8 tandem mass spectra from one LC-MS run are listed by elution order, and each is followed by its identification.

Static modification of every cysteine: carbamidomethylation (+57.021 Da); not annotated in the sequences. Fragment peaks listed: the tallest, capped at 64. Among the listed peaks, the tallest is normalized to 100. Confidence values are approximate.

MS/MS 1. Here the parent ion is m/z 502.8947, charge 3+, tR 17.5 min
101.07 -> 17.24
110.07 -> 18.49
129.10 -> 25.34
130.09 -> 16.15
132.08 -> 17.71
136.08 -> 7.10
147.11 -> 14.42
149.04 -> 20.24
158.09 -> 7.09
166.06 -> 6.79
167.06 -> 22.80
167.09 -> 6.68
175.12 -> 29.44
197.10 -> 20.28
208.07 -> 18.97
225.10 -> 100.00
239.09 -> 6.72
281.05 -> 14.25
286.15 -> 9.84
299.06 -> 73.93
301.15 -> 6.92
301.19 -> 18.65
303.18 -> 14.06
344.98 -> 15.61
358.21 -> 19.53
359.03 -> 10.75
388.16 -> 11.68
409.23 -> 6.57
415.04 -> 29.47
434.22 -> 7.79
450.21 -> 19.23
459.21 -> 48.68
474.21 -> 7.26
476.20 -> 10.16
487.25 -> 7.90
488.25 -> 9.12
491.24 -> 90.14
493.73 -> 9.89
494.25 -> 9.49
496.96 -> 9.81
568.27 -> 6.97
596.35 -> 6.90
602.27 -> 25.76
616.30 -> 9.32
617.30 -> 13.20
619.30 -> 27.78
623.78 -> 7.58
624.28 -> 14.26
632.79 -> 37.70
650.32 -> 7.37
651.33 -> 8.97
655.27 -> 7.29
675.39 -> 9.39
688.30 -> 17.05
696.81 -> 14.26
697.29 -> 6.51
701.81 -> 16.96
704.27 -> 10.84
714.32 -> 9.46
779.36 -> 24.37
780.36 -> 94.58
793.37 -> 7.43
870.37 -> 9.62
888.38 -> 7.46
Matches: {"NQERGESSQGMQR": "99%"}
Matched intensity: 39%
From protein: OX-2 membrane glycoprotein (Cd200, O54901)
Stretches of unproven order: R4-E6
What each peak is: 101.07 imm Q | 158.09 y1-NH3 | 175.12 y1 | 225.10 b2-H2O | 286.15 y2-NH3 | 303.18 y2 | 434.22 y3 | 474.21 y4-NH3 | 491.24 y4 | 568.27 y10 2+ | 602.27 y5-NH3 | 619.30 y5 | 623.78 y11-H2O 2+ | 624.28 y11-NH3 2+ | 632.79 y11 2+ | 688.30 y12-NH3 2+ | 696.81 y12 2+ | 697.29 b6-NH3 | 714.32 b6 | 793.37 y7 | 870.37 b8-H2O | 888.38 b8
Likely interfering peptide: SHYEEGPGK, 2+, precursor 502.23. Ions: 147.11 y1 | 301.19 y3 | 358.21 y4 | 388.16 b3 | 616.30 y6 | 779.36 y7

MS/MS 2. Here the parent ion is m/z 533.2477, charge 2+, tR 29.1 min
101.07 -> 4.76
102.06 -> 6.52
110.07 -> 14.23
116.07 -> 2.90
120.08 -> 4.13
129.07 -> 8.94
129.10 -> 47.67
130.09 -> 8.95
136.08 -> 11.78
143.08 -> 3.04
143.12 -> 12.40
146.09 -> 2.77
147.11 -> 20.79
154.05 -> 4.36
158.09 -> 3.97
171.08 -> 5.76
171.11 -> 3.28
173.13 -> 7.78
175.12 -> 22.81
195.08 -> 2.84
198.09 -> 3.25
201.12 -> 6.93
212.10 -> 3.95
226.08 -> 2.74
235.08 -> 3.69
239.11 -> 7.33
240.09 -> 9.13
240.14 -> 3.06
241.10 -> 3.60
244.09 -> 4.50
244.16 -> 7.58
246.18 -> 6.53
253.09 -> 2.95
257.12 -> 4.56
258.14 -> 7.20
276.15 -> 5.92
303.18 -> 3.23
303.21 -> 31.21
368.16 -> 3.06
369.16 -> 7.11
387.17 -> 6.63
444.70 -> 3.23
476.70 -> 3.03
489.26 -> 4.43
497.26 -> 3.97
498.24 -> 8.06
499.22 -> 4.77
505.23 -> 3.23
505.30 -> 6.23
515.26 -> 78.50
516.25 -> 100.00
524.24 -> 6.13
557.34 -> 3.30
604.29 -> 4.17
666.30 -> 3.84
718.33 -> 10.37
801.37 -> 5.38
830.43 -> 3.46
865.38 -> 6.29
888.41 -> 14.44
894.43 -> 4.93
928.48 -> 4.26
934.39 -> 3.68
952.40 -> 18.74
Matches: {"ISM[Oxidation]NDNEKV": "90%"}
Matched intensity: 15%
From protein: Neuropeptide Y receptor type 1 (Npy1r, Q04573)
Stretches of unproven order: N6-E7, K8-V9
What each peak is: 102.06 imm E | 173.13 a2 | 201.12 b2 | 246.18 y2 | 444.70 y8-CH4SO 2+ | 476.70 y8 2+ | 489.26 y4 | 524.24 prec-H2O 2+ | 604.29 y5 | 718.33 y6 | 801.37 y7-CH4SO | 865.38 y7 | 934.39 y8-H2O | 952.40 y8

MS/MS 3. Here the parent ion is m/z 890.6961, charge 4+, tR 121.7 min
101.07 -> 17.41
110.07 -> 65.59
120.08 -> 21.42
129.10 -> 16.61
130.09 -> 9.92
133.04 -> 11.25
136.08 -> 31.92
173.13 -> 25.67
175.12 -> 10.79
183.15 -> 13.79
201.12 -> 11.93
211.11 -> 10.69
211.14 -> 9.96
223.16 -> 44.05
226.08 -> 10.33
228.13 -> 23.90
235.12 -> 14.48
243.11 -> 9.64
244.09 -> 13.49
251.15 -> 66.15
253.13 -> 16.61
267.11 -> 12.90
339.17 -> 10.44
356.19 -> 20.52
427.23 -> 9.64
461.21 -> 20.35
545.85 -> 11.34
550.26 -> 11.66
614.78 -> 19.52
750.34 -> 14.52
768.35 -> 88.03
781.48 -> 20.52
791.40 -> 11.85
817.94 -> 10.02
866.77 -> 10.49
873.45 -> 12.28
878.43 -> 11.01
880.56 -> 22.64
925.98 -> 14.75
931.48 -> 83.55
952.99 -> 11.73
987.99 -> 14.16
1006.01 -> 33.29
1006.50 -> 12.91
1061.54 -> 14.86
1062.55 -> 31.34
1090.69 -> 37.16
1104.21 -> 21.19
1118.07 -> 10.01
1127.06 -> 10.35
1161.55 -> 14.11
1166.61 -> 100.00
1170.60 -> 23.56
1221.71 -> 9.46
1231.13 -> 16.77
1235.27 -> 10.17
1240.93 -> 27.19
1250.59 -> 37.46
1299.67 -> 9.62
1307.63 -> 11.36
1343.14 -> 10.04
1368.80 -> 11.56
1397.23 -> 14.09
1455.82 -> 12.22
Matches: {"HLSDSLDPPHEPLFAGPDRNPYLLSPTEAFAR": "90%"}
Matched intensity: 57%
From protein: Disks large-associated protein 4 (Dlgap4, B1AZP2)
Stretches of unproven order: H1-L2, S3-D7, A15-D18, R19-L24, P26-A31
What each peak is: 110.07 imm H | 120.08 imm F | 136.08 imm Y | 173.13 int. LS-CO | 175.12 y1 | 183.15 int. PL-CO | 201.12 int. LS | 211.14 int. PL | 223.16 a2 | 235.12 int. PH | 251.15 b2 | 267.11 int. HE | 339.17 y6-NH3 2+ | 461.21 int. PPHE | 550.26 b10 2+ | 614.78 b11 2+ | 750.34 b7-H2O | 768.35 b7 | 791.40 y7 | 817.94 y14 2+ | 866.77 y23 3+ | 878.43 y8 | 931.48 y25 3+ | 987.99 y18 2+ | 1061.54 y19 2+ | 1118.07 y20 2+ | 1166.61 y21 2+ | 1231.13 y22 2+ | 1299.67 y23 2+

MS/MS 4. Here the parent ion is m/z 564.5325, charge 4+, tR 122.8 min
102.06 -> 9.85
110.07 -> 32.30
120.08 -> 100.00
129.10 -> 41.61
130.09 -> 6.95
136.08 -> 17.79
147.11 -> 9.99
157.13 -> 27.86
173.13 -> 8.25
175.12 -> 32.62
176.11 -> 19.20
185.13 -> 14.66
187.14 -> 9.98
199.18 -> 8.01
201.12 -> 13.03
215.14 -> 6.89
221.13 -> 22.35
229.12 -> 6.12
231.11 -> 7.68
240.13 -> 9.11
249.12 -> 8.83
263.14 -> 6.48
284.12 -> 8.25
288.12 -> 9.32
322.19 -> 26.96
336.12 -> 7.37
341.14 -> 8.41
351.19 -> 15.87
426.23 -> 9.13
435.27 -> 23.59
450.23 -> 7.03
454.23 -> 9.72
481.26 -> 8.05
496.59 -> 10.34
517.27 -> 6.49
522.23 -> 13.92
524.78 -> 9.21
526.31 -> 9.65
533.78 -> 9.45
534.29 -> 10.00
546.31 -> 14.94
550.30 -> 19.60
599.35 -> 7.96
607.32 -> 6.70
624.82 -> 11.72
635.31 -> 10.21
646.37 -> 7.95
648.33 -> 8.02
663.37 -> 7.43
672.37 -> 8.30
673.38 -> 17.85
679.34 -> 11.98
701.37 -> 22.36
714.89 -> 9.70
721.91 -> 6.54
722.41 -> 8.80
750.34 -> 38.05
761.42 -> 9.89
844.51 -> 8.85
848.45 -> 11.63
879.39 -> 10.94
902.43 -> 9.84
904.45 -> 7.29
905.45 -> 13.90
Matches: {"RDYSIDEKTDALFHEFLR": "99%"}
Matched intensity: 50%
From protein: Voltage-dependent calcium channel beta subunit-associated regulatory protein (Cbarp, Q66L44)
Stretches of unproven order: R1-S4, T9-A11, H14-E15, F16-L17
What each peak is: 102.06 imm E | 110.07 imm H | 120.08 imm F | 136.08 imm Y | 157.13 int. AL-CO | 173.13 int. SI-CO | 175.12 y1 | 185.13 int. AL | 201.12 int. SI | 229.12 int. ID | 288.12 int. TDA | 351.19 y5 2+ | 435.27 y3 | 481.26 y7 2+ | 522.23 b4 | 546.31 y4-H2O | 607.32 a5 | 624.82 y10 2+ | 635.31 b5 | 701.37 y5 | 750.34 b6 | 848.45 y6 | 879.39 b7

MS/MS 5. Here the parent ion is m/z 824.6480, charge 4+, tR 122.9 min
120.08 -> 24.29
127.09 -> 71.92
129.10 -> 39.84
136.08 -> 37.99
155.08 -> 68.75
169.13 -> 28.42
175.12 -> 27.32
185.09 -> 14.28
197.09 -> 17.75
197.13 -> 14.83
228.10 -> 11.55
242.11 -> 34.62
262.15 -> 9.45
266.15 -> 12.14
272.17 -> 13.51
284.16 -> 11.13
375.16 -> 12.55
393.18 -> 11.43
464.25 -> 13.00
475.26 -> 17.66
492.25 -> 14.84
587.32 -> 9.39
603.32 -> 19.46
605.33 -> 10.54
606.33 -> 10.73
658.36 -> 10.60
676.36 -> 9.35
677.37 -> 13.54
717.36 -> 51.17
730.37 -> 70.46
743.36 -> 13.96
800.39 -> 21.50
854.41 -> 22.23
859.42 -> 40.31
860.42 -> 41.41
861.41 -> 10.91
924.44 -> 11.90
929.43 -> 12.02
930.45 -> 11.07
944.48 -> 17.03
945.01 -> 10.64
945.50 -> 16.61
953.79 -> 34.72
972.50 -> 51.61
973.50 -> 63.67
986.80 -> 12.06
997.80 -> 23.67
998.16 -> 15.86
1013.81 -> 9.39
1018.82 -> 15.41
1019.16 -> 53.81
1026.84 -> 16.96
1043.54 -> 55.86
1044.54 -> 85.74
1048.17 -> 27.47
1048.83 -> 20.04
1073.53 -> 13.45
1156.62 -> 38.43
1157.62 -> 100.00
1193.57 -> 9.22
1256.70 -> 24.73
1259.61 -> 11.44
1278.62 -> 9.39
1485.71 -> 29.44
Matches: {"GPSPVSSEGIKDFFSM[Oxidation]KPEWENLNQSNVR": "90%"}
Matched intensity: 33%
From protein: Solute carrier family 12 member 5 (Slc12a5, Q91V14)
Stretches of unproven order: G1-P2, P4-F14, S15-K17, P18-E19, N22-L23, S26-V28
What each peak is: 120.08 imm F | 127.09 a2 | 155.08 b2 | 175.12 y1 | 242.11 b3 | 266.15 int. SPV-H2O | 284.16 int. SPV | 475.26 y4 | 603.32 y5 | 717.36 y6 | 743.36 y12 2+ | 860.42 b23 3+ | 924.44 y15 2+ | 944.48 y8 | 1018.82 y26 3+ | 1019.16 y26 3+ isotope | 1073.53 y9 | 1259.61 y10 | 1485.71 y12
Likely interfering peptide: ASSFVLALEPELESR, 2+, precursor 824.43. Ions: 262.15 y2 | 393.18 b4 | 492.25 b5 | 605.33 b6 | 676.36 b7 | 730.37 y6 | 859.42 y7 | 972.50 y8 | 1043.54 y9 | 1156.62 y10

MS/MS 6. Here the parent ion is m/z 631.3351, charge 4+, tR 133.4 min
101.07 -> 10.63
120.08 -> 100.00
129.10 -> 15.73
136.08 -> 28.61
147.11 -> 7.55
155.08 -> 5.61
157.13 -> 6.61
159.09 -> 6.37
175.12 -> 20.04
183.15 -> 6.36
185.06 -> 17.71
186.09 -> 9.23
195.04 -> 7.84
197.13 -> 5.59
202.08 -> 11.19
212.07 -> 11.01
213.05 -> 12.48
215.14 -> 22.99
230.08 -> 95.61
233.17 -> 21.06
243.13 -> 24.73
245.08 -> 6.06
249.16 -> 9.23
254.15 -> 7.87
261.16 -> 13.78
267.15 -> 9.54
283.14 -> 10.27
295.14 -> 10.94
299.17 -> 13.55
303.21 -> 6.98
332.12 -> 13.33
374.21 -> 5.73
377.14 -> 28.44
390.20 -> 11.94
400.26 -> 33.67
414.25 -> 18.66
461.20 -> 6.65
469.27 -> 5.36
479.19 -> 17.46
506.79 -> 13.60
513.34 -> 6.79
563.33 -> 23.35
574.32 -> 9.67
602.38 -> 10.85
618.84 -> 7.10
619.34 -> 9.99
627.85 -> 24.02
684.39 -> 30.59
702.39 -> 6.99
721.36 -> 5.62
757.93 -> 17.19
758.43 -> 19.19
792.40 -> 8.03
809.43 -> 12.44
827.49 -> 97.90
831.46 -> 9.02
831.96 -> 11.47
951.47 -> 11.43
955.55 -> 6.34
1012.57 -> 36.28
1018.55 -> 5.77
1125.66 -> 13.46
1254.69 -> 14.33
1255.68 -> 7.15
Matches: {"LEAM[Oxidation]LFAIDEINKDNYLLPGVK": "90%"}
Matched intensity: 26%
From protein: Metabotropic glutamate receptor 3 (Grm3, Q9QYS2)
Stretches of unproven order: L1-E2, A3-F6, D9-K13, D14-L17, P19-V21
What each peak is: 120.08 imm F | 129.10 y1-H2O | 136.08 imm Y | 147.11 y1 | 215.14 a2 | 243.13 b2 | 254.15 int. PGV | 400.26 y4 | 513.34 y5 | 721.36 b6 | 792.40 b7 | 809.43 y14 2+ | 1018.55 y9

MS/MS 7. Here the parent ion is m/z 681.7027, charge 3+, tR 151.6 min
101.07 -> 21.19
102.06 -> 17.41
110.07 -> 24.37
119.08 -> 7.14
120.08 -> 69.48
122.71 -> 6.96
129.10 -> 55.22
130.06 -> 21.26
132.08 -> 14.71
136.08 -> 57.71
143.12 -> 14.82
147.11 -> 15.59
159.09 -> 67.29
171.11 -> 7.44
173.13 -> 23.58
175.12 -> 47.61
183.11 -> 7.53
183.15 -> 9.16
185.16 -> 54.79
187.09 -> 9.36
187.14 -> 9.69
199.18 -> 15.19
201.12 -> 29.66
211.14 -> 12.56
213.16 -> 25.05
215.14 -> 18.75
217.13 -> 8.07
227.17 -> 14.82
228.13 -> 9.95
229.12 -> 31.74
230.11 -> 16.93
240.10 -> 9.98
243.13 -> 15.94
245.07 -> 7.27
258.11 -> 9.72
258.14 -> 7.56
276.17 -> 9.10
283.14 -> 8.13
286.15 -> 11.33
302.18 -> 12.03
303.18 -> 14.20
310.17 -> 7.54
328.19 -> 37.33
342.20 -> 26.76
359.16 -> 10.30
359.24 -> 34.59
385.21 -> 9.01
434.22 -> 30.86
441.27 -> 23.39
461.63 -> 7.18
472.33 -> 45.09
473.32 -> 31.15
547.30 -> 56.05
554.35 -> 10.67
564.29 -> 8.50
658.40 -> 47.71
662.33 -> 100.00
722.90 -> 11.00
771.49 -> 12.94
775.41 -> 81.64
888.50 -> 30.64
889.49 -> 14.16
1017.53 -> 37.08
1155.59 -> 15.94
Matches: {"LVDLLGWTQELLDLMQR": "99%"}
Matched intensity: 60%
From protein: NAD-dependent protein deacetylase sirtuin-3 (Sirt3, Q8R104)
Stretches of unproven order: L1-V2, G6-Q9
What each peak is: 101.07 imm Q | 102.06 imm E | 143.12 int. LG-CO | 159.09 imm W | 171.11 int. LG | 175.12 y1 | 185.16 a2 | 199.18 int. LL-CO | 201.12 int. DL-CO | 213.16 b2 | 215.14 int. EL-CO | 227.17 int. LL | 229.12 int. DL | 230.11 int. TQ | 240.10 int. QE-H2O | 243.13 int. EL | 258.11 int. QE | 286.15 y2-NH3 | 303.18 y2 | 310.17 b3-H2O | 328.19 b3 | 342.20 int. DLL | 359.16 int. TQE | 434.22 y3 | 441.27 b4 | 547.30 y4 | 554.35 b5 | 564.29 y9-H2O 2+ | 662.33 y5 | 775.41 y6 | 888.50 y7 | 1017.53 y8 | 1155.59 b10

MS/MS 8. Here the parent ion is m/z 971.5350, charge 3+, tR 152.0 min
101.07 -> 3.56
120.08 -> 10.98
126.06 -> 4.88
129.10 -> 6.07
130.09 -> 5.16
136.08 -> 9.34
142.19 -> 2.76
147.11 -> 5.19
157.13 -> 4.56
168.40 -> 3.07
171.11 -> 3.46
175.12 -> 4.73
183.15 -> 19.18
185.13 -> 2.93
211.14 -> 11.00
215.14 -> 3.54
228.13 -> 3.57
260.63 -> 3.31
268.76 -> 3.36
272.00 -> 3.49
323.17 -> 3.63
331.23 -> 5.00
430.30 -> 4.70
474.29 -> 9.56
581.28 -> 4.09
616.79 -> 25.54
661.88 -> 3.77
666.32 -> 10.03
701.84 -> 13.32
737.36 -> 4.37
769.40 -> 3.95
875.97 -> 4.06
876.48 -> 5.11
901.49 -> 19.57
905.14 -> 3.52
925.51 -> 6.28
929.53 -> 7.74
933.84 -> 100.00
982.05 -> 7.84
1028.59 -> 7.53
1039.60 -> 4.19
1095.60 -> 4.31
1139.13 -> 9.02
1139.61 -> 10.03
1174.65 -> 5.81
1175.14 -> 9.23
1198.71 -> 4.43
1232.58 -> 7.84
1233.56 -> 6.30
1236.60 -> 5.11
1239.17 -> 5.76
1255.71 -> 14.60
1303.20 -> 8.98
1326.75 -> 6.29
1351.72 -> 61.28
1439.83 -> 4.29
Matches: {"IPPGAEASNILVGELEFLDRTVVAFVR": "90%"}
Matched intensity: 58%
From protein: Sodium-driven chloride bicarbonate exchanger (Slc4a10, Q5DTL9)
Stretches of unproven order: G4-A5, N9-I10, G13-E16, F17-D19, R20-V26
What each peak is: 120.08 imm F | 175.12 y1 | 183.15 a2 | 211.14 b2 | 323.17 int. PPGA | 474.29 y8 2+ | 661.88 y11 2+ | 875.97 y15 2+ | 876.48 y15 2+ isotope | 901.49 y25 3+ | 925.51 y16 2+ | 933.84 y26 3+ | 982.05 y17 2+ | 1095.60 y19 2+ | 1139.13 y20 2+ | 1174.65 y21 2+ | 1175.14 y21 2+ isotope | 1239.17 y22 2+ | 1303.20 y24 2+ | 1351.72 y25 2+

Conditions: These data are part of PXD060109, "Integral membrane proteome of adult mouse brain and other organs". The sample was sourced from Mus musculus. Conditions of this sample: genotype: wild type; material: forebrain; extract: integral membrane fraction (carbonate-extracted); time: adult. Digest: trypsin.